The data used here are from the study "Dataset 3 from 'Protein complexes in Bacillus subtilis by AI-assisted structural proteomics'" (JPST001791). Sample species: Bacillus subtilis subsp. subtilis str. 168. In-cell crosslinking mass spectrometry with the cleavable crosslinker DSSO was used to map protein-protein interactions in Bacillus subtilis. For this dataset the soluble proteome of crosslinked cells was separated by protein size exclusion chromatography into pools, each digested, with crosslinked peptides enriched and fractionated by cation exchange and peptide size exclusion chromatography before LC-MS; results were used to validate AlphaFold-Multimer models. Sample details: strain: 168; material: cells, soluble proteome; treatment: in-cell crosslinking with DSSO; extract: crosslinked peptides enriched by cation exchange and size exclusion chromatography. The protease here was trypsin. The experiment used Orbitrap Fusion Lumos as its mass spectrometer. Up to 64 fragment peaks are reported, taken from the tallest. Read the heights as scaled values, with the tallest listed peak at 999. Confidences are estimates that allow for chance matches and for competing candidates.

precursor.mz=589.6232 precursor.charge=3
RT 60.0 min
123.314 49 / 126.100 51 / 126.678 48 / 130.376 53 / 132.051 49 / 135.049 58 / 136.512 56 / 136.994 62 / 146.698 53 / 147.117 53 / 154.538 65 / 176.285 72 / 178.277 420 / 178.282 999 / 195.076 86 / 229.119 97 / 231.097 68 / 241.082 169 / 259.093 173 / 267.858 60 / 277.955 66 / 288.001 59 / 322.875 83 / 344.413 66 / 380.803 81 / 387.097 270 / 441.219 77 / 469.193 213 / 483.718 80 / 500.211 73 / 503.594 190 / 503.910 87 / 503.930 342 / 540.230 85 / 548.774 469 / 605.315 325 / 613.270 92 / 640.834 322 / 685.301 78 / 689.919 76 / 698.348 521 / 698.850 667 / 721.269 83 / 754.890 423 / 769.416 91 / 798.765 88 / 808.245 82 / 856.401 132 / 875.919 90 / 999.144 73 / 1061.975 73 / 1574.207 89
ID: EEIDALIQELGDRHE - 99%
Monoisotopic mass: 1765.8483 Da
Matched intensity: 51%
Backbone bonds with an ion: 7 of 14
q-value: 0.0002
Taxon: Bacillus subtilis
Measured neutral mass: 1765.848 Da
Fragment matches:
123.314 49 <n/a> / 126.100 51 <n/a> / 126.678 48 <n/a> / 130.376 53 <n/a> / 132.051 49 <n/a> / 135.049 58 <n/a> / 136.512 56 <n/a> / 136.994 62 <n/a> / 146.698 53 <n/a> / 147.117 53 <n/a> / 154.538 65 <n/a> / 176.285 72 <n/a> / 178.277 420 <n/a> / 178.282 999 <n/a> / 195.076 86 <n/a> / 229.119 97 <n/a> / 231.097 68 <a2> / 241.082 169 <b2-H2O> / 259.093 173 <b2> / 267.858 60 <n/a> / 277.955 66 <n/a> / 288.001 59 <n/a> / 322.875 83 <n/a> / 344.413 66 <n/a> / 380.803 81 <n/a> / 387.097 270 <n/a> / 441.219 77 <y3> / 469.193 213 <b4-H2O> / 483.718 80 <y8-NH3^2+> / 500.211 73 <n/a> / 503.594 190 <y13^3+> / 503.910 87 <n/a> / 503.930 342 <y13^3+ isotope> / 540.230 85 <b5-H2O> / 548.774 469 <y9^2+> / 605.315 325 <y10^2+> / 613.270 92 <y5> / 640.834 322 <y11^2+> / 685.301 78 <n/a> / 689.919 76 <n/a> / 698.348 521 <y12^2+> / 698.850 667 <y12^2+ isotope> / 721.269 83 <n/a> / 754.890 423 <y13^2+> / 769.416 91 <n/a> / 798.765 88 <n/a> / 808.245 82 <n/a> / 856.401 132 <n/a> / 875.919 90 <n/a> / 999.144 73 <n/a> / 1061.975 73 <n/a> / 1574.207 89 <n/a>